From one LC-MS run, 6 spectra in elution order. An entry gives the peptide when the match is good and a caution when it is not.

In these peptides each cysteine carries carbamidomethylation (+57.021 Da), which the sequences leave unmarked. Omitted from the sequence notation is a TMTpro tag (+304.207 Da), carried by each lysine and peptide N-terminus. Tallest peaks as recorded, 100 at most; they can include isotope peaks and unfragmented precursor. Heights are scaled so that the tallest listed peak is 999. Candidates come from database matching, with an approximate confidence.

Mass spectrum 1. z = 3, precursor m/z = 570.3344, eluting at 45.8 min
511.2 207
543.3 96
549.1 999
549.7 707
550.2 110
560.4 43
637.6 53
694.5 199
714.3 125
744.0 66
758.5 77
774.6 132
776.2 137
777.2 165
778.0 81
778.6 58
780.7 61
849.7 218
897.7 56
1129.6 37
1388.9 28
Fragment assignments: none
Leading candidate: no confident match
Neutral mass: 1707.981 Da

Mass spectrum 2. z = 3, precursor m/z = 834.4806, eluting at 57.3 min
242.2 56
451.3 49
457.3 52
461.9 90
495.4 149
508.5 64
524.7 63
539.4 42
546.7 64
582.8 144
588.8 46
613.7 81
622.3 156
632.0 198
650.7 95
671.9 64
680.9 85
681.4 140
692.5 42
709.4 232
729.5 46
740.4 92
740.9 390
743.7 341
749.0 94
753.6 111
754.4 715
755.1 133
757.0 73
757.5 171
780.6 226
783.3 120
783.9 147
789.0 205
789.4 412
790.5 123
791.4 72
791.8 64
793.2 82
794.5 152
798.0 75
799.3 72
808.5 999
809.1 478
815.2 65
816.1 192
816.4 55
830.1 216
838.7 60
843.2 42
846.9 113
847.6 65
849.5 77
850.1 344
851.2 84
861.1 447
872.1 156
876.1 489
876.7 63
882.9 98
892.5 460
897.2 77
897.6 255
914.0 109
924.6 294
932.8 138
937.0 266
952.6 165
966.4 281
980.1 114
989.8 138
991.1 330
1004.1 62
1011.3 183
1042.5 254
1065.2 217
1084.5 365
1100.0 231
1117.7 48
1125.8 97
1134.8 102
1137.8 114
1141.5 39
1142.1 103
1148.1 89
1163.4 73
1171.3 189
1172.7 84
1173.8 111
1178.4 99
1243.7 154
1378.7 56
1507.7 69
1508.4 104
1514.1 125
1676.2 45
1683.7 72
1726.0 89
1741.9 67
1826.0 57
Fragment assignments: 451.3 y1, 495.4 b3^2+, 508.5 y2, 622.3 y3, 671.9 b7-18^2+, 680.9 b7^2+, 692.5 y4-17, 709.4 y4, 754.4 b8^2+, 757.0 y12^2+, 789.0 b9-18^2+, 798.0 b9^2+, 808.5 y5, 847.6 b10^2+, 882.9 y14^2+, 897.2 b11^2+, 1141.5 y8, 1243.7 b6-18, 1507.7 b8
Leading candidate: KDHSGQVFSVVSNGK
Certainty: high, 98%
Modifications: only the fixed ones
Intensity explained: 22%
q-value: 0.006
Neutral mass: 2500.420 Da

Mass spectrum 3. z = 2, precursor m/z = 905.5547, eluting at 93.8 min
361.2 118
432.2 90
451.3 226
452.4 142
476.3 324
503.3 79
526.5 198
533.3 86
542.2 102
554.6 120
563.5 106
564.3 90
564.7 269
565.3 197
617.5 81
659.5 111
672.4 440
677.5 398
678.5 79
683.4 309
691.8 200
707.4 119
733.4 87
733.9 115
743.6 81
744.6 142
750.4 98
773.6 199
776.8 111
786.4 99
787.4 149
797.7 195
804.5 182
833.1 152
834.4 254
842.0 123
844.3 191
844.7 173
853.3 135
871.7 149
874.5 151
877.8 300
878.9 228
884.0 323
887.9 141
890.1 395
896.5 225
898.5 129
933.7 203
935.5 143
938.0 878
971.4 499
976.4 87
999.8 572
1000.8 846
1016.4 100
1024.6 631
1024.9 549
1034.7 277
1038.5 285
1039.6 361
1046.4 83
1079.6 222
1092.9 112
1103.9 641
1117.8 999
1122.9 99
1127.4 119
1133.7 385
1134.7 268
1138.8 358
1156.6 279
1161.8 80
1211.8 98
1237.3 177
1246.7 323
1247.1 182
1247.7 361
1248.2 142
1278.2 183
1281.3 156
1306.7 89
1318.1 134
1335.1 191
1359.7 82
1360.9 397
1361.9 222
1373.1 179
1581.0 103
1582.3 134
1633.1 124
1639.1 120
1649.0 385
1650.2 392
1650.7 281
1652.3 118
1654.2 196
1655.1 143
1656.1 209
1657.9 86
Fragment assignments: none
Leading candidate: not identified
Neutral mass: 1809.095 Da

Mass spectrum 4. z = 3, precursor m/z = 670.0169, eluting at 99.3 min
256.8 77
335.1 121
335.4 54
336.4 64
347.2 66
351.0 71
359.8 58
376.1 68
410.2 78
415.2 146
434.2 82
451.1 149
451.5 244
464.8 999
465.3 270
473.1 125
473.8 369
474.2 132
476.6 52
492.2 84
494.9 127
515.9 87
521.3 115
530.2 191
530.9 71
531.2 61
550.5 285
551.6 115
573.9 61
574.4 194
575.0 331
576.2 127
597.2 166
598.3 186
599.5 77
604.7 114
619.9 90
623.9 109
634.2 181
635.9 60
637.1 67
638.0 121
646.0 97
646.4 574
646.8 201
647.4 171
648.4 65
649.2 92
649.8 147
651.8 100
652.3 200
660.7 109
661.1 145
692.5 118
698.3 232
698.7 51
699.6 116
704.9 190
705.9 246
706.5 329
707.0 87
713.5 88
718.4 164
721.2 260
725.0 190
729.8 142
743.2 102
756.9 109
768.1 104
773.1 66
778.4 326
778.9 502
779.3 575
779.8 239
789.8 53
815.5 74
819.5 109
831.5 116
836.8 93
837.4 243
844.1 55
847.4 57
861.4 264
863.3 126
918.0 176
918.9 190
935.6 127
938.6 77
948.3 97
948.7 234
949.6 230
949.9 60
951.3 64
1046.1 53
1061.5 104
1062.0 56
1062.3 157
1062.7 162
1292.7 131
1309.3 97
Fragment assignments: none
Leading candidate: none found
Neutral mass: 2007.029 Da

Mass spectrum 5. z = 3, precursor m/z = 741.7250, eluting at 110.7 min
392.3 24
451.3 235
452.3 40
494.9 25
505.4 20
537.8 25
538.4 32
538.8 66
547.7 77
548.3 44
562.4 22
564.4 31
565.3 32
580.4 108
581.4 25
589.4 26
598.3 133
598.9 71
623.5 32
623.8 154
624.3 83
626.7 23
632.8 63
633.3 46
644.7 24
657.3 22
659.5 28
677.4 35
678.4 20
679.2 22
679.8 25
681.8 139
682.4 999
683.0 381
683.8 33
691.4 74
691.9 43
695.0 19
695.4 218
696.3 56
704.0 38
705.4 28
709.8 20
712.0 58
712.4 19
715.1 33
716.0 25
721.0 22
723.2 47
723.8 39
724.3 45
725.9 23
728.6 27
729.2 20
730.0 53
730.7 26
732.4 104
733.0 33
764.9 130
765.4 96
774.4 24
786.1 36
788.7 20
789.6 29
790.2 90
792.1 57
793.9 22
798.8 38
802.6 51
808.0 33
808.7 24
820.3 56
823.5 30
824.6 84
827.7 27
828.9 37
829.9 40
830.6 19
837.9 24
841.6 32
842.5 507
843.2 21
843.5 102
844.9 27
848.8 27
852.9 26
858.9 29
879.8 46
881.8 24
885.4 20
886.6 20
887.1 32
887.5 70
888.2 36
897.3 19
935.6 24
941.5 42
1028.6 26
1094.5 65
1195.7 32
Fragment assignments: none
Leading candidate: unidentified
Neutral mass: 2222.153 Da

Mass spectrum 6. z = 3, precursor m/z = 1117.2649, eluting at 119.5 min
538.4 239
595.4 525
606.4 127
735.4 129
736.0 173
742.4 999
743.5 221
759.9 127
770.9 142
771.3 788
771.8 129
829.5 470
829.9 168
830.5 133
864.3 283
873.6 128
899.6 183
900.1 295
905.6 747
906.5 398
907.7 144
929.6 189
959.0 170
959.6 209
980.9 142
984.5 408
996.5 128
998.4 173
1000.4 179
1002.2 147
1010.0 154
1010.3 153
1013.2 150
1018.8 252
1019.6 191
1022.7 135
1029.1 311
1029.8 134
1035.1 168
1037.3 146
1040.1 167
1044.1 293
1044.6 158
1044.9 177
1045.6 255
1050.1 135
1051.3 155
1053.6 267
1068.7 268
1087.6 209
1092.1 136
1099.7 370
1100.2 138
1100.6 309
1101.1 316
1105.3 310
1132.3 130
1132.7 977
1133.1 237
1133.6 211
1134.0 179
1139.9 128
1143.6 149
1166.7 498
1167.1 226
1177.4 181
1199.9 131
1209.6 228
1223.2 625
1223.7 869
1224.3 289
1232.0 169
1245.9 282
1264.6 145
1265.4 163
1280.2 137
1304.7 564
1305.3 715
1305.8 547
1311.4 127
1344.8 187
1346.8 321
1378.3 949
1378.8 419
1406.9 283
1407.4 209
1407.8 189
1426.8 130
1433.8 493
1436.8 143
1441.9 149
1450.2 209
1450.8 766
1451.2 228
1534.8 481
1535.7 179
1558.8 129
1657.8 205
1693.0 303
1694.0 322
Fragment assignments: none
Leading candidate: no confident match
Neutral mass: 3348.773 Da

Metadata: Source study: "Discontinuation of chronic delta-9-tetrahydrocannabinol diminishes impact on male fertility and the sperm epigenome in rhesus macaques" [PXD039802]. Species sampled: Macaca mulatta. Sample conditions: run type: fraction series; material: seminal fluid; mixed conditions: pre-THC, moderate THC, heavy THC and post-discontinuation samples plus pooled reference. Digested with trypsin. MS/MS acquired on Orbitrap Fusion. Fragment tolerance: 0.5 m/z.